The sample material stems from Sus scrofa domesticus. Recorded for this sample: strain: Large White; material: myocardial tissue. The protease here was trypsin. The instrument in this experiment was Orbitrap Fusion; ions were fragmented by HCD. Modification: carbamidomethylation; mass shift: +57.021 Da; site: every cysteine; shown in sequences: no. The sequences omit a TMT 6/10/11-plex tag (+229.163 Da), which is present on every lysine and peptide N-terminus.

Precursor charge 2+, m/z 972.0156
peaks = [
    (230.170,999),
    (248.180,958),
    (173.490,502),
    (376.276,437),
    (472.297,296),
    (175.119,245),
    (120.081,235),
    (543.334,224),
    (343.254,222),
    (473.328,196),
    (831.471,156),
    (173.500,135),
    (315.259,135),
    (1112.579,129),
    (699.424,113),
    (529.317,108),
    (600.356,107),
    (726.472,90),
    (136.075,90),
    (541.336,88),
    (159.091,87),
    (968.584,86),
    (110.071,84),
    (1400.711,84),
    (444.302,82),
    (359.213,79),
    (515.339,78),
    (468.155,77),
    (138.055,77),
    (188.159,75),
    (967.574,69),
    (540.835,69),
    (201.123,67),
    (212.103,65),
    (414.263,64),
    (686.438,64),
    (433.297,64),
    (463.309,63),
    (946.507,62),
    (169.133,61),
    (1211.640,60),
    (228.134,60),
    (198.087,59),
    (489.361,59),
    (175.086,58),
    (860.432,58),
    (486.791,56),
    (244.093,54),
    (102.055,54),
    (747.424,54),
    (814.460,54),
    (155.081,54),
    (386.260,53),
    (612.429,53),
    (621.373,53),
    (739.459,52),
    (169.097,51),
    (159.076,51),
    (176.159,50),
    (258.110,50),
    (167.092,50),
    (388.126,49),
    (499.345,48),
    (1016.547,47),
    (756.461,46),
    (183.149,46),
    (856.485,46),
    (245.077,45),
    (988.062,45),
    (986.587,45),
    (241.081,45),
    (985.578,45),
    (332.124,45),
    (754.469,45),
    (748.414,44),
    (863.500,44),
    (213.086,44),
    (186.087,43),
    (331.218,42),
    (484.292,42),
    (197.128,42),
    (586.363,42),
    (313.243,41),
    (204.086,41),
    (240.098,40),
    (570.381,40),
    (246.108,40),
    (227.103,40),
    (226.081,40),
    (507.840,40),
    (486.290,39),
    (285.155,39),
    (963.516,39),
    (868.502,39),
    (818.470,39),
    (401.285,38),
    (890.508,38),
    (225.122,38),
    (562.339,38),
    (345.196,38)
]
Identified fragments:
102.055  E immonium
159.091  W immonium
175.119  y1
230.170  intact tag
315.259  a1
343.254  b1
401.285  y3
444.302  a2
472.297  b2
515.339  a3
543.334  b3
739.459  b5
814.460  y6-NH3
831.471  y6
868.502  b6
946.507  y7
963.516  prec-NH3++
1112.579  b8
1211.640  b9
1400.711  y11
Peptide call: LEAPVEEDVW[Oxidation]EILR
Match confidence: moderate, 70%